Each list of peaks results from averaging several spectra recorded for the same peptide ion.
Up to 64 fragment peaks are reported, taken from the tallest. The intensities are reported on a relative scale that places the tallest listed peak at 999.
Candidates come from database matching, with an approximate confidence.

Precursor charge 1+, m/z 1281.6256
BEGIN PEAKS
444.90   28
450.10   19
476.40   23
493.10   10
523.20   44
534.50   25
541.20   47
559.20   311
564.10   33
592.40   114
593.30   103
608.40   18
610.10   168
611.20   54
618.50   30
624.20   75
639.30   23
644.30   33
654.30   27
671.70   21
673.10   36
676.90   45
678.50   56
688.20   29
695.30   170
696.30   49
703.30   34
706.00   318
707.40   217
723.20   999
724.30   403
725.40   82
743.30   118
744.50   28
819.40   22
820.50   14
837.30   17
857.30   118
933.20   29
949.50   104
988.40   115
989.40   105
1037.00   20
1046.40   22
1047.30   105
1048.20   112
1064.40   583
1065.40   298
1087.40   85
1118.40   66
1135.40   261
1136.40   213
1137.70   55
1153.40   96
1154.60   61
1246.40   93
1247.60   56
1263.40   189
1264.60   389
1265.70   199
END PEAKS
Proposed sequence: GHVMNALPEDAK
ID confidence: 99%
Chemical formula: C54H88N16O18S | Theoretical neutral mass: 1280.6183 Da | Intensity explained: 61% | Bond coverage: 9 of 11 | Order not fixed by the main ion series: G1-H2, P8-E9
Labelled peaks: y5 559.20, b6 610.10, b6 iso1 611.20, a7 695.30, b7 723.20, b7 iso1 724.30, y7 743.30, y8 857.30, b9 949.50, y9 988.40, b10-H2O 1046.40, b10 1064.40, b10 iso1 1065.40, y10 1087.40, b11 1135.40, b11 iso1 1136.40, precursor-NH3 1264.60

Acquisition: The sample under study is from Escherichia coli. Fragment ions were generated by CID. Low-resolution MS/MS; allow 0.5 m/z on fragment masses.